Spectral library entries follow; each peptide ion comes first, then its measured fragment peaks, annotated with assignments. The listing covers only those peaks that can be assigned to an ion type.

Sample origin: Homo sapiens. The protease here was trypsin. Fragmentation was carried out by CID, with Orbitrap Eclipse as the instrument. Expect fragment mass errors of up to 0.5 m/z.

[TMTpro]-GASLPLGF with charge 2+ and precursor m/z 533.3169
- 633.41, 999 (y6)
- 433.28, 827 (y4 or b2)
- 524.25, 205 (precursor-H2O++)
- 843.55, 168 (b6)
- 634.39, 121 (y6 isotope)
- 900.58, 76 (b7)
- 223.14, 52 (y2)
- 844.56, 34 (b6 isotope)
Confidence: 95%